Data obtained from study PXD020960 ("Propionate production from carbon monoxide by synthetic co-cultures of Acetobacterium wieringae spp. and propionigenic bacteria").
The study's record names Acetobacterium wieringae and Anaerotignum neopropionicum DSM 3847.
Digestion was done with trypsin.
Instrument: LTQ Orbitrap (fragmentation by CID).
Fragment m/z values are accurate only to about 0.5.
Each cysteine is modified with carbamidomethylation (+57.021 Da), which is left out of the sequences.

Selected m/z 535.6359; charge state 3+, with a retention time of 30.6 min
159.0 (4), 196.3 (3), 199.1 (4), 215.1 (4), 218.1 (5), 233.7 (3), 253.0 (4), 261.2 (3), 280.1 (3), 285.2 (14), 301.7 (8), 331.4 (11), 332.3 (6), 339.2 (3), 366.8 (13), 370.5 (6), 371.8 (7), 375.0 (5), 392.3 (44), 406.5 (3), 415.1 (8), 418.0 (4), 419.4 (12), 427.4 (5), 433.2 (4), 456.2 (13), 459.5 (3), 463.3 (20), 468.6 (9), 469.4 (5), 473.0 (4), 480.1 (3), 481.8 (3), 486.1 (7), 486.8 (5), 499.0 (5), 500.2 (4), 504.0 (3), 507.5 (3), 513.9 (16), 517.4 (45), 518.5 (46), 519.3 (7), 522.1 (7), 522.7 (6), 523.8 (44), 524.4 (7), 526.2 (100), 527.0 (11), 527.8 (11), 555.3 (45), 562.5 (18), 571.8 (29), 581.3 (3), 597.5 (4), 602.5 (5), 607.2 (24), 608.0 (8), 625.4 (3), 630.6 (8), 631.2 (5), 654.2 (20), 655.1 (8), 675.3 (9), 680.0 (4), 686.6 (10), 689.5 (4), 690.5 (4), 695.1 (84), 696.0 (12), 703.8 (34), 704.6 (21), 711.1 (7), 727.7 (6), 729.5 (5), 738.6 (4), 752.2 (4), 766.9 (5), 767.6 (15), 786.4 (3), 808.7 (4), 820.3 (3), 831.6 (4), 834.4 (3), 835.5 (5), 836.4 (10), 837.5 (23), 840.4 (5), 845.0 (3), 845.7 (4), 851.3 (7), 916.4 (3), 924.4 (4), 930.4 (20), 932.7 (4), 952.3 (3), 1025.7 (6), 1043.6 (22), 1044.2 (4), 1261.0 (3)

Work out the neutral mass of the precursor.
1603.886 Da, from (m/z − 1.00728) × 3.

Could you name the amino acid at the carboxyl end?
Lysine, K.

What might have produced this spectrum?
1. VVVPVGESYLVAGSTK [firm]

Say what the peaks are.
199.1 -> b2; 392.3 -> y4; 463.3 -> y5; 562.5 -> y6; 571.8 -> b11++; 607.2 -> b12++; 654.2 -> y13++; 675.3 -> y7; 695.1 -> y14-H2O++; 703.8 -> y14++; 767.6 -> b8; 930.4 -> b9; 1043.6 -> b10

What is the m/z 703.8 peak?
The ion y14++ gives the peak at m/z 703.8; it corresponds to the last 14 residues (VPVGESYLVAGSTK), charge 2+.

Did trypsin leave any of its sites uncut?
Missed sites: 0.